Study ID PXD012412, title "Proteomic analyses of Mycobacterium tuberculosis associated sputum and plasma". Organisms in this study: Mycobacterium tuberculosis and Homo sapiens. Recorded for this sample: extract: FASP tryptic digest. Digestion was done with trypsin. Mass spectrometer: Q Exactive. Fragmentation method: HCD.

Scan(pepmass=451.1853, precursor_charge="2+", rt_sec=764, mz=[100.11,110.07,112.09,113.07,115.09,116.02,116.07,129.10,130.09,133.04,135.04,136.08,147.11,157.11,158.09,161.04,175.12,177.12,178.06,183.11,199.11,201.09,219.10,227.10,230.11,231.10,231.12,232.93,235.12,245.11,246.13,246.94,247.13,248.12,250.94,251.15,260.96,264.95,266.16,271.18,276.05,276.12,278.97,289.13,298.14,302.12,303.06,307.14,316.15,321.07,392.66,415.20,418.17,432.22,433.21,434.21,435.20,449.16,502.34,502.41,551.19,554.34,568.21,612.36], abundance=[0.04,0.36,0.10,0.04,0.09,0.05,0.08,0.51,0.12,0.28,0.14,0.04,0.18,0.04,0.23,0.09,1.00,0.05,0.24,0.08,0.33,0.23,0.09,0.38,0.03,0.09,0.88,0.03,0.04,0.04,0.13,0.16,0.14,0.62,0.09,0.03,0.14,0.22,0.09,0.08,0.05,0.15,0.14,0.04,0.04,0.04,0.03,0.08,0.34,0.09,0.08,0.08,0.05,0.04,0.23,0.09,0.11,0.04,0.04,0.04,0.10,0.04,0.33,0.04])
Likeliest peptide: C[+57.0215]C[+57.0215]KHPEA, moderate, 80%
Observed mass: 900.356 Da
Annotated peaks:
219.10  y2
316.15  y3
321.07  b2
449.16  b3
201.09  y2-H2O
298.14  y3-H2O
435.20  y4-H2O
303.06  b2-H2O
568.21  b4-H2O
133.04  a1
110.07  H immonium